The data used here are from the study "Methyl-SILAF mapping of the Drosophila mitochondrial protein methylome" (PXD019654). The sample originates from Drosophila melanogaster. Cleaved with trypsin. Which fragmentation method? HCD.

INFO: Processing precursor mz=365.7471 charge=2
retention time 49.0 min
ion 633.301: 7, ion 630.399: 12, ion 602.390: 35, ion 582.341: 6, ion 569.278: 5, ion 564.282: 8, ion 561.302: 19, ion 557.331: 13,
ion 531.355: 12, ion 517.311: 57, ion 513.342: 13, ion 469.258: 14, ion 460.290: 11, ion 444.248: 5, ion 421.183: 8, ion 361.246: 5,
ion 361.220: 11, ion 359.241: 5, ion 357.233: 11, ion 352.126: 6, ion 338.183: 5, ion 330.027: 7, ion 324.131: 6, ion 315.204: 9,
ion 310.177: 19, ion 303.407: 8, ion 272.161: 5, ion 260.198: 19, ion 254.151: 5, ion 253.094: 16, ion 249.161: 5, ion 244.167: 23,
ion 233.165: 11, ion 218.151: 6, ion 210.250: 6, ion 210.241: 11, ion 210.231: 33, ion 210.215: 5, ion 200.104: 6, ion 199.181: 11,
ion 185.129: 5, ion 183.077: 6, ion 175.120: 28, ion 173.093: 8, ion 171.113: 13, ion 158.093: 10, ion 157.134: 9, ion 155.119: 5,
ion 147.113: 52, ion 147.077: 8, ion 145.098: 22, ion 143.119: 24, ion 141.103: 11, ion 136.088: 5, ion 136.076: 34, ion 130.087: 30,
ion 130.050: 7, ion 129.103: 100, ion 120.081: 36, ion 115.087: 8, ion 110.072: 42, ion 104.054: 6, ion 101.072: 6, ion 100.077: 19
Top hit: KAGLTLK (confident, 98%)
Modified residues: none
Elemental formula: C33H63N9O9
Species: Drosophila melanogaster
Precursor neutral mass: 729.480 Da
Peak assignments: 129.10 (y1-18); 130.09 (y1-17); 147.11 (y1); 260.20 (y2); 357.23 (prec-17^2); 361.25 (y3); 513.34 (y5-18); 531.36 (y5); 602.39 (y6)